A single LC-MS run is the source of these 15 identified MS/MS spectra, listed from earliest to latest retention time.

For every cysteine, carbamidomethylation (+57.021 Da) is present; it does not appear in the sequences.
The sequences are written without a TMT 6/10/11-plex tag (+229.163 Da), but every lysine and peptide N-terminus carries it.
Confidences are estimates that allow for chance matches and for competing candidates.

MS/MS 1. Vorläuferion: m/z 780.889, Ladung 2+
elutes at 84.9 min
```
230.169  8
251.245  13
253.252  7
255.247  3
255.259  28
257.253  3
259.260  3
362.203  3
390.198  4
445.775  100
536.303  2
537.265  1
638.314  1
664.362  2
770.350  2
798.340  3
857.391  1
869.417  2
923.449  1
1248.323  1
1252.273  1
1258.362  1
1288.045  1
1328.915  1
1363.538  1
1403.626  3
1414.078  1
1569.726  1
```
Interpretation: CFTCVQCK (confidence 90%)
Modifications: only the fixed ones; Chemical formula: C60[13C]8H111N15[15N]2O18S3; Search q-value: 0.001; From protein: LIM domain-binding protein 3 (MGAL_10B062920, A0A8B6DNG4)
Peak annotations:
mz,ion
536.303,y2+
664.362,y3+
923.449,y5+
390.198,b1+
537.265,b2+
638.314,b3+
798.340,b4+
362.203,a1+
770.350,a4+
230.169,intact tag

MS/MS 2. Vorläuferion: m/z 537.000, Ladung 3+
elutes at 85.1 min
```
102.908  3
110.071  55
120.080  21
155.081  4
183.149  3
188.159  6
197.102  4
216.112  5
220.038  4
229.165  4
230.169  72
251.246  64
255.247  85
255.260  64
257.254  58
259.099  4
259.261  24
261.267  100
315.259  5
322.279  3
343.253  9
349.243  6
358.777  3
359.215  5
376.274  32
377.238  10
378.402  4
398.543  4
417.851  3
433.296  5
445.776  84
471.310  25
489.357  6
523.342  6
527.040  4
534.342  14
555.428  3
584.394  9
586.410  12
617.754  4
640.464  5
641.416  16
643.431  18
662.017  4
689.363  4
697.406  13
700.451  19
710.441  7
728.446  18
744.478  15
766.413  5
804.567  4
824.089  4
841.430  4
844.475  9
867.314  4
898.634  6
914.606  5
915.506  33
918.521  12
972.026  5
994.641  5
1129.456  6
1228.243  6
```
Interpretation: LQIGSHTGPIK (confidence 99%)
Modifications: only the fixed ones; Chemical formula: C67[13C]8H127N17[15N]2O19; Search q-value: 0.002; From protein: 5'-nucleotidase (MGAL_10B049429, A0A8B6F3T1)
Peak annotations:
mz,ion
376.274,y1+
489.357,y2+
586.410,y3+
643.431,y4+
744.478,y5+
343.253,b1+
471.310,b2+
584.394,b3+
641.416,b4+
728.446,b5+
710.441,b5-H2O+
315.259,a1+
700.451,a5+
110.071,immonium H
230.169,intact tag

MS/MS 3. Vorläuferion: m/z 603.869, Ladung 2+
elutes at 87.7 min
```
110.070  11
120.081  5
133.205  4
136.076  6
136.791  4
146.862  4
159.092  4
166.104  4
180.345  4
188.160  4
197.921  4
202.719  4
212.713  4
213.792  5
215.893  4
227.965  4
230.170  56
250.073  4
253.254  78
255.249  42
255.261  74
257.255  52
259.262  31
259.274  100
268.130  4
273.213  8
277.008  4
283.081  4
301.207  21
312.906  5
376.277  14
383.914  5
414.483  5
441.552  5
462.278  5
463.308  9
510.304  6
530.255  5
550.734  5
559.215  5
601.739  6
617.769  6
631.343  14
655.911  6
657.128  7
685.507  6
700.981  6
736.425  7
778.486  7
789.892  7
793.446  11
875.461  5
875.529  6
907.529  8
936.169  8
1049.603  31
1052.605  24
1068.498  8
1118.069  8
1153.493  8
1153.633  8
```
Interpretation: AIGCLSK (confidence 90%)
Modifications: only the fixed ones; Chemical formula: C47[13C]8H97N11[15N]2O14S; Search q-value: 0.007
Peak annotations:
mz,ion
376.277,y1+
463.308,y2+
736.425,y4+
793.446,y5+
301.207,b1+
631.343,b4+
273.213,a1+
230.170,intact tag

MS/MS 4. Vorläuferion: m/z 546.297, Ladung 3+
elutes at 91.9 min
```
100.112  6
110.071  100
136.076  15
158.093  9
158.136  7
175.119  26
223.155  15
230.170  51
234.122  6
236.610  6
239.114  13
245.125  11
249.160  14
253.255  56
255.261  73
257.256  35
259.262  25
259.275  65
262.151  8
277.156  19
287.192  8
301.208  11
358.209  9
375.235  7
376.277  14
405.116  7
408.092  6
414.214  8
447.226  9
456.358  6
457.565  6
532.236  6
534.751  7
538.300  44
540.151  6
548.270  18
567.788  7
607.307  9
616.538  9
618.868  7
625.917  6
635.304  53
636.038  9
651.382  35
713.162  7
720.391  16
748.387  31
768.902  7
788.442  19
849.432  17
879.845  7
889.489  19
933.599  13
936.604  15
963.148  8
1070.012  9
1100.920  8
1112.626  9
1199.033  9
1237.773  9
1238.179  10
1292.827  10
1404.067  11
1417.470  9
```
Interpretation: GCTSLTHLYLSR (confidence 99%)
Modifications: only the fixed ones; Chemical formula: C68[13C]4H118N19[15N]O21S; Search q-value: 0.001; From protein: Leucine-rich repeat-containing protein 16 (MGAL_10B003826, A0A8B6BI20)
Peak annotations:
mz,ion
175.119,y1+
262.151,y2+
375.235,y3+
538.300,y4+
651.382,y5+
788.442,y6+
889.489,y7+
287.192,b1+
447.226,b2+
548.270,b3+
635.304,b4+
748.387,b5+
849.432,b6+
158.093,y1-NH3+
245.125,y2-NH3+
358.209,y3-NH3+
607.307,a4+
720.391,a5+
414.214,int. HLY
110.071,immonium H
136.076,immonium Y
230.170,intact tag

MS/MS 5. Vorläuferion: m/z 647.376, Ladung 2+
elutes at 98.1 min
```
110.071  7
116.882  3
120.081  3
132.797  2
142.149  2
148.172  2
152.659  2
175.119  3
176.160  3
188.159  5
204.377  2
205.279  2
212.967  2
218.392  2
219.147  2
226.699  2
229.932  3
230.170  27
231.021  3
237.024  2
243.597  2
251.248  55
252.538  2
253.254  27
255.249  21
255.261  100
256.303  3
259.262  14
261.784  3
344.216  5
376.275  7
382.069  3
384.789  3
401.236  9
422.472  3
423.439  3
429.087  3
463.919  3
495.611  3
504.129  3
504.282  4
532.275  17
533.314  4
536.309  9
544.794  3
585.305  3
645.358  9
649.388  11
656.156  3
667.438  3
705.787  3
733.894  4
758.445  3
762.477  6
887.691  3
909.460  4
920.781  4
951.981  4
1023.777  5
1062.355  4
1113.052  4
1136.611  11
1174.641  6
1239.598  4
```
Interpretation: NGMLLCK (confidence 99%)
Modifications: only the fixed ones; Chemical formula: C50[13C]8H102N12[15N]2O14S2; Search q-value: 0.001; From protein: Transgelin (MGAL_10B074503, A0A8B6CWL2)
Peak annotations:
mz,ion
376.275,y1+
536.309,y2+
649.388,y3+
762.477,y4+
344.216,b1+
401.236,b2+
532.275,b3+
645.358,b4+
758.445,b5+
504.282,a3+
230.170,intact tag

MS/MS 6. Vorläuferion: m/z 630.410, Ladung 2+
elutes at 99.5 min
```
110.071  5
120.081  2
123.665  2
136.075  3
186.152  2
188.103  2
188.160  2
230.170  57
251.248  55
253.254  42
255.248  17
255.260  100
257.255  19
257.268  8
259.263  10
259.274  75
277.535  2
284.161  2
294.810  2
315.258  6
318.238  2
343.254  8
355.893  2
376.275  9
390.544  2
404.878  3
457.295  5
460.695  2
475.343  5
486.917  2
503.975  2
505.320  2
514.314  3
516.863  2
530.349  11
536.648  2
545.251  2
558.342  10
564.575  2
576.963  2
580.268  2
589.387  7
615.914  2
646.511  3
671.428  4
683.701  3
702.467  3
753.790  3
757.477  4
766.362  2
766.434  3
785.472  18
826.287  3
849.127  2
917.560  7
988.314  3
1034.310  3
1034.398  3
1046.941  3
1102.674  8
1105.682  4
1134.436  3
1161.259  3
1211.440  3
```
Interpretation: LNTLNVK (confidence 98%)
Modifications: only the fixed ones; Chemical formula: C51[13C]8H104N12[15N]2O15; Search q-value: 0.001; From protein: Polypyrimidine tract-binding protein 1 (MGAL_10B090586, A0A8B6BKT4)
Peak annotations:
mz,ion
376.275,y1+
475.343,y2+
589.387,y3+
702.467,y4+
917.560,y6+
343.254,b1+
457.295,b2+
558.342,b3+
671.428,b4+
785.472,b5+
315.258,a1+
530.349,a3+
757.477,a5+
230.170,intact tag

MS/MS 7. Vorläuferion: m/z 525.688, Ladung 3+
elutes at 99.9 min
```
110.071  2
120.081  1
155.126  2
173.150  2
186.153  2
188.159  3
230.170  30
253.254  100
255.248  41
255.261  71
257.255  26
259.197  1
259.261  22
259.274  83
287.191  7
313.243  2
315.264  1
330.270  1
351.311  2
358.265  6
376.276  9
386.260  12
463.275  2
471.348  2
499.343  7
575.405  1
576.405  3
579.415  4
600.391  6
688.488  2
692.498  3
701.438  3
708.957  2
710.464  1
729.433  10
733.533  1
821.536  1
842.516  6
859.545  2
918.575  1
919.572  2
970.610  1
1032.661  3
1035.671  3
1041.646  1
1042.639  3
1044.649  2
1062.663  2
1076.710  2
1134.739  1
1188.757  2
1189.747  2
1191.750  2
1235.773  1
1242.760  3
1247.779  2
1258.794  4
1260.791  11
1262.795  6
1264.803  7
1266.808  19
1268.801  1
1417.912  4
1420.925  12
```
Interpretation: GVLTELKK (confidence 90%)
Modifications: only the fixed ones; Chemical formula: C64[13C]12H134N13[15N]3O18; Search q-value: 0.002; From protein: phosphoenolpyruvate carboxykinase (GTP) (MGAL_10B018446, A0A8B6CG53)
Peak annotations:
mz,ion
376.276,y1+
733.533,y2+
1076.710,y5+
287.191,b1+
386.260,b2+
499.343,b3+
600.391,b4+
729.433,b5+
842.516,b6+
259.197,a1+
358.265,a2+
471.348,a3+
701.438,a5+
230.170,intact tag

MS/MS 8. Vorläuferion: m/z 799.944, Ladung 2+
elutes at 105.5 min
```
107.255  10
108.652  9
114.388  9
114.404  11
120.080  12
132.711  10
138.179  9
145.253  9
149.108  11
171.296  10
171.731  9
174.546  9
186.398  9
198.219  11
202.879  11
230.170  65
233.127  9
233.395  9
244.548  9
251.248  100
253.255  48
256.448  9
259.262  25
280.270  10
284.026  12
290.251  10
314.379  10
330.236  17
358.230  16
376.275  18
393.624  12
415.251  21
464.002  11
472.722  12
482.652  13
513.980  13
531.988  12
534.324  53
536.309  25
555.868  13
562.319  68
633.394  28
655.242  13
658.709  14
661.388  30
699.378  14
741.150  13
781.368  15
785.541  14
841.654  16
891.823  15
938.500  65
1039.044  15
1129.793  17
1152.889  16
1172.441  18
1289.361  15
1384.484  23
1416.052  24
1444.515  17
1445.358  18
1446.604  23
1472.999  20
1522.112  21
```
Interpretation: QGFVPAAYCK (confidence 99%)
Modifications: only the fixed ones; Chemical formula: C68[13C]8H117N15[15N]2O18S; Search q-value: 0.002; From protein: Spectrin alpha (MGAL_10B045158, A0A8B6D810)
Peak annotations:
mz,ion
376.275,y1+
536.309,y2+
699.378,y3+
938.500,y6+
358.230,b1+
415.251,b2+
562.319,b3+
661.388,b4+
330.236,a1+
534.324,a3+
633.394,a4+
120.080,immonium F
230.170,intact tag

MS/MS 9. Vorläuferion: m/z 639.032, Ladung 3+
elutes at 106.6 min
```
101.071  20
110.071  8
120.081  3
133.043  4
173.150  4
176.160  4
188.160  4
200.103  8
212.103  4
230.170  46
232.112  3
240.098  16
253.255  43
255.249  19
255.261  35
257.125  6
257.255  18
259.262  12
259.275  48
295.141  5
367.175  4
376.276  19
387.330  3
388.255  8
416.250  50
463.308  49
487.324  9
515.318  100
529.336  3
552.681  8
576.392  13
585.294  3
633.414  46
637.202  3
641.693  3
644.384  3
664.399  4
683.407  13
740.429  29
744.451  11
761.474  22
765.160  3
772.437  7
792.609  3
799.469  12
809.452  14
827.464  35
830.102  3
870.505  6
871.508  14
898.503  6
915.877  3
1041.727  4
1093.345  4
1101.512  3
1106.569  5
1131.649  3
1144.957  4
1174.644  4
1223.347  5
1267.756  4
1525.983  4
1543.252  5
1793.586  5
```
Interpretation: WVPAGSAQQQGLSK (confidence 99%)
Modifications: only the fixed ones; Chemical formula: C80[13C]8H141N21[15N]2O24; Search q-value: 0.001; From protein: Enabled (MGAL_10B029525, A0A8B6FUH7)
Peak annotations:
mz,ion
376.276,y1+
463.308,y2+
576.392,y3+
633.414,y4+
761.474,y5+
416.250,b1+
515.318,b2+
683.407,b4+
740.429,b5+
827.464,b6+
898.503,b7+
744.451,y5-NH3+
809.452,b6-H2O+
388.255,a1+
487.324,a2+
799.469,a6+
870.505,a7+
200.103,int. AQ
257.125,int. QQ
101.071,immonium Q
230.170,intact tag

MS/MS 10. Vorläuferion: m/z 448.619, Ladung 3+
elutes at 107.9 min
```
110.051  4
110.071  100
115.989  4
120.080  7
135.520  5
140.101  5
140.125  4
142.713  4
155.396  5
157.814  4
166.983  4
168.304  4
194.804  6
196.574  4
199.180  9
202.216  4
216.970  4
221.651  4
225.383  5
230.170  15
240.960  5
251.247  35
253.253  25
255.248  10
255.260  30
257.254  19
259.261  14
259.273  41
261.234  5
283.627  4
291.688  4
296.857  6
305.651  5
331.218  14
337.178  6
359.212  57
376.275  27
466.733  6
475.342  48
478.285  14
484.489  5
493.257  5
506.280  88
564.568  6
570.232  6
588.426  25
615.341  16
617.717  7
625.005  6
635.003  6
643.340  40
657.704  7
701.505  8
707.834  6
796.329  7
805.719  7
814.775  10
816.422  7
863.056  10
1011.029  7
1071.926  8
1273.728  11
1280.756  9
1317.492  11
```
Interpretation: EFHLLVK (confidence 95%)
Modifications: only the fixed ones; Chemical formula: C59[13C]8H108N12[15N]2O14; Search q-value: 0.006
Peak annotations:
mz,ion
376.275,y1+
475.342,y2+
588.426,y3+
701.505,y4+
359.212,b1+
506.280,b2+
643.340,b3+
331.218,a1+
478.285,a2+
615.341,a3+
110.071,immonium H
120.080,immonium F
230.170,intact tag

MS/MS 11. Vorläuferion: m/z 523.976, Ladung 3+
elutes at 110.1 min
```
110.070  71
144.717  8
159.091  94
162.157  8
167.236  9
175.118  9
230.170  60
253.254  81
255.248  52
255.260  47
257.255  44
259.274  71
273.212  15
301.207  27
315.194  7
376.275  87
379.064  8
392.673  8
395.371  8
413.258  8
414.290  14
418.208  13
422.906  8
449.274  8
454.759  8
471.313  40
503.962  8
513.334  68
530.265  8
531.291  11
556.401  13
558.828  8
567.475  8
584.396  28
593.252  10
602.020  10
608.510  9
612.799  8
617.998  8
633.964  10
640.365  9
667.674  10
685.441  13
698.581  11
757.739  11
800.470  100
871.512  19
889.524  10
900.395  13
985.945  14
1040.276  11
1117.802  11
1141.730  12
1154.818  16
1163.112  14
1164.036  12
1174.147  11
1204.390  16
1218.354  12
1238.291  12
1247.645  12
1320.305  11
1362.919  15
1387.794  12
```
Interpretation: AIGLTDAWHK (confidence 99%)
Modifications: only the fixed ones; Chemical formula: C67[13C]8H118N16[15N]2O18; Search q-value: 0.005; From protein: Cysteine and glycine-rich protein (MGAL_10B051568, A0A8B6HEV7)
Peak annotations:
mz,ion
376.275,y1+
513.334,y2+
301.207,b1+
414.290,b2+
471.313,b3+
584.396,b4+
685.441,b5+
800.470,b6+
871.512,b7+
273.212,a1+
556.401,a4+
110.070,immonium H
159.091,immonium W
230.170,intact tag

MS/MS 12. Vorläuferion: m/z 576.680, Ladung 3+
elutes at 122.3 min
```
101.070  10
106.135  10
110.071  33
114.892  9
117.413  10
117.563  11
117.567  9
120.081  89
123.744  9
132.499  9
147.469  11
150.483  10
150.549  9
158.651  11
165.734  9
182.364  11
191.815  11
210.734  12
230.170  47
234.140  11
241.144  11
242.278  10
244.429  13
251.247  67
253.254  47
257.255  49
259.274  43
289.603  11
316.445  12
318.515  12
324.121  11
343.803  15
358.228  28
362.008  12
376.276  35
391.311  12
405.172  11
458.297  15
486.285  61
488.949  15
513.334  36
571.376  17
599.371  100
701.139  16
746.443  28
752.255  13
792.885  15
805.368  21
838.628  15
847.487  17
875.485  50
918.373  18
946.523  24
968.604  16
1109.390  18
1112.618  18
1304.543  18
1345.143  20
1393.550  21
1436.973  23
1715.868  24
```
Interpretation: GAQIFEAVGLHK (confidence 99%)
Modifications: only the fixed ones; Chemical formula: C74[13C]8H132N18[15N]2O20; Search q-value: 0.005; From protein: glutamate synthase (ferredoxin) (MGAL_10B086331, A0A8B6E3G0)
Peak annotations:
mz,ion
376.276,y1+
513.334,y2+
358.228,b2+
486.285,b3+
599.371,b4+
746.443,b5+
875.485,b6+
946.523,b7+
1112.618,y8-NH3+
458.297,a3+
571.376,a4+
847.487,a6+
101.070,immonium Q
110.071,immonium H
120.081,immonium F
230.170,intact tag

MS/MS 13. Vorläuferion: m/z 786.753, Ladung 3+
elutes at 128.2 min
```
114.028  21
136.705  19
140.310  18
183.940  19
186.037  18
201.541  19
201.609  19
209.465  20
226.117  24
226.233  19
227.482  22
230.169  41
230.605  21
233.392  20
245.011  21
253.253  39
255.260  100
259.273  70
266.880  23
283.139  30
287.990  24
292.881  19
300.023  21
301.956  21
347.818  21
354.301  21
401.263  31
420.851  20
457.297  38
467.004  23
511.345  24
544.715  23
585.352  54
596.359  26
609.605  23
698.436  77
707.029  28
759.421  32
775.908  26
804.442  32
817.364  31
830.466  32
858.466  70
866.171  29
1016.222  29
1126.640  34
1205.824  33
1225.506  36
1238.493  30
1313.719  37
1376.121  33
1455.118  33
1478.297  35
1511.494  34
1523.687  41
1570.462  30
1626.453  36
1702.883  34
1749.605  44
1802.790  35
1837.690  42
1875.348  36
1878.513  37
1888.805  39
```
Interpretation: NLQLCPQPGQYAYGYK (confidence 90%)
Modifications: only the fixed ones; Chemical formula: C102[13C]8H166N24[15N]2O29S; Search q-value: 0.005; From protein: Vitelline membrane outer layer 1-like protein (MGAL_10B064031, A0A8B6E1P9)
Peak annotations:
mz,ion
596.359,y3+
759.421,y4+
830.466,y5+
457.297,b2+
585.352,b3+
698.436,b4+
858.466,b5+
230.169,intact tag

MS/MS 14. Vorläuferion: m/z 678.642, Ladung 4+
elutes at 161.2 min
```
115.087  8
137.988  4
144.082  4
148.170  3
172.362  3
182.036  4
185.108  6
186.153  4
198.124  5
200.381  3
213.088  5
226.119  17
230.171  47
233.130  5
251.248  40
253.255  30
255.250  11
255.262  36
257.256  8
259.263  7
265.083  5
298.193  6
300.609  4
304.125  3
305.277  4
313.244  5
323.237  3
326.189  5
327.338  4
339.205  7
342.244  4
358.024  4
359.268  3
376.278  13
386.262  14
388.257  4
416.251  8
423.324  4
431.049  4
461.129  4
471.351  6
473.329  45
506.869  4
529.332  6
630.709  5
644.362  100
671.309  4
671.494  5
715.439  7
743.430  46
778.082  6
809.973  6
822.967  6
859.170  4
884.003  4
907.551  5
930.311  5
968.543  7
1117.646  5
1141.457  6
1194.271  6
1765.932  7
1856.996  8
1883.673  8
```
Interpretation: WLDVPQLIKPDEMTNPK (confidence 90%)
Modifications: only the fixed ones; Chemical formula: C116[13C]12H206N25[15N]3O33S; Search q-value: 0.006
Peak annotations:
mz,ion
376.278,y1+
473.329,y2+
416.251,b1+
529.332,b2+
644.362,b3+
743.430,b4+
968.543,b6+
388.257,a1+
715.439,a4+
339.205,int. PQL
230.171,intact tag

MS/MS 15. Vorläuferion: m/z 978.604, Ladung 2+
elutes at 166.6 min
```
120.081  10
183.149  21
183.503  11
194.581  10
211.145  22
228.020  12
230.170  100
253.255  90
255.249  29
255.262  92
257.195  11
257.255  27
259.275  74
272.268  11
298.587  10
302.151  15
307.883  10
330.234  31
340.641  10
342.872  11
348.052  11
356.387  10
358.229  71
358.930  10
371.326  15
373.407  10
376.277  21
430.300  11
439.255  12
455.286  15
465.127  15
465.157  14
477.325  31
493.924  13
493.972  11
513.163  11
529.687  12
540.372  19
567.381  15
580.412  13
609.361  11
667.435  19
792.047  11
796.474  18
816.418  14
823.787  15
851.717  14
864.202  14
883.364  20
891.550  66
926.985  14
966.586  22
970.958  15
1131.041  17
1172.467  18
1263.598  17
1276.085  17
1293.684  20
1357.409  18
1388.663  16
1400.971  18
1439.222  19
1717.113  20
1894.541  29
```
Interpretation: QPIVELGVPGFITK (confidence 99%)
Modifications: only the fixed ones; Chemical formula: C87[13C]8H156N18[15N]2O23; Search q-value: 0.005; From protein: Uncharacterized protein (MGAL_10B046651, A0A8B6GUH6)
Peak annotations:
mz,ion
376.277,y1+
477.325,y2+
891.550,y6+
358.229,b1+
455.286,b2+
667.435,b4+
796.474,b5+
966.586,b7+
330.234,a1+
540.372,a3+
302.151,int. PGF
439.255,int. PIVE
609.361,int. PIVELG
120.081,immonium F
230.170,intact tag

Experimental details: The sample was prepared from Mytilus galloprovincialis. Recorded for this sample: run type: fraction series; material: hemocytes; tmt mix: 5 control and 5 Vibrio splendidus infected pools; fraction: high pH fraction 7. The protease here was trypsin. What were the spectra measured on? LTQ Orbitrap Elite.